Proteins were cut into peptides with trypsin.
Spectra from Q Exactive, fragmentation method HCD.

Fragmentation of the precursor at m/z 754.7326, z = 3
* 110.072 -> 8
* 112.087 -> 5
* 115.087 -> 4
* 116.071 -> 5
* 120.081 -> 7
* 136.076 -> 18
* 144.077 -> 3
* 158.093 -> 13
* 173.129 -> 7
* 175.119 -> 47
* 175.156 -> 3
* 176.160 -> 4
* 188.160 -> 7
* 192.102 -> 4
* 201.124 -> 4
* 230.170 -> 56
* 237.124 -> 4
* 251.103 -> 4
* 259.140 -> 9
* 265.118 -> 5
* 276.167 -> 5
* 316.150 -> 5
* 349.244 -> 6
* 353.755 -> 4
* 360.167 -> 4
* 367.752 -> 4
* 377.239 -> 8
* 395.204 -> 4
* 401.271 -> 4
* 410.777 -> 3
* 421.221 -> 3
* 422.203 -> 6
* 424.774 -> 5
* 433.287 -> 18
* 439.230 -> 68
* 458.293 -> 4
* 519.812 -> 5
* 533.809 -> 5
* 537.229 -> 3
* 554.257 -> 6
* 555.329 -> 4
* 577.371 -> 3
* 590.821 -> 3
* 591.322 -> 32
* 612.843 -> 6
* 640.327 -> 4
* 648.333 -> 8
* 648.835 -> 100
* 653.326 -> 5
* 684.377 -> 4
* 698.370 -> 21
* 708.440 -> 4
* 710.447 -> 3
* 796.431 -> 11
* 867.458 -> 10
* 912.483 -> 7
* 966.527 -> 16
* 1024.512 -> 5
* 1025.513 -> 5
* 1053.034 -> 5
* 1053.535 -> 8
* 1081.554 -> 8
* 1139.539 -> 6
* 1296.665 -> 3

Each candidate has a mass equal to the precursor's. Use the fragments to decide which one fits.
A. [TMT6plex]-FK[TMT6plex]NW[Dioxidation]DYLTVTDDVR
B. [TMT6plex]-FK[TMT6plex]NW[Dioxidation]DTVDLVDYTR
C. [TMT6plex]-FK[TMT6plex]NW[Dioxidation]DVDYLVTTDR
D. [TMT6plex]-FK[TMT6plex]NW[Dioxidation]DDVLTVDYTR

Candidate D: [TMT6plex]-FK[TMT6plex]NW[Dioxidation]DDVLTVDYTR. Compare the matched b and y ions: 7 for A, 12 for B, 9 for C and 17 for D.

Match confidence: good, 90%
Fragment annotation: 112.087 (imm(R-NH3)) | 120.081 (imm(F)) | 136.076 (imm(Y)) | 158.093 (y1-NH3) | 173.129 (TV-CO internal) | 175.119 (y1) | 201.124 (TV internal) | 230.170 (tag ion) | 237.124 (YT-CO internal) | 259.140 (y2-NH3) | 265.118 (YT internal) | 276.167 (y2) | 316.150 (TVD internal) | 349.244 (a1) | 367.752 (b2++) | 377.239 (b1) | 421.221 (y3-H2O) | 422.203 (y3-NH3) | 424.774 (b3++) | 439.230 (y3) | 533.809 (b4++) | 537.229 (y4-NH3) | 554.257 (y4) | 591.322 (b5++) | 640.327 (b6-NH3++) | 648.835 (b6++) | 653.326 (y5) | 698.370 (b7++) | 796.431 (b9-H2O++) | 867.458 (y7) | 912.483 (b11++) | 966.527 (y8) | 1081.554 (y9) | 1296.665 (b6)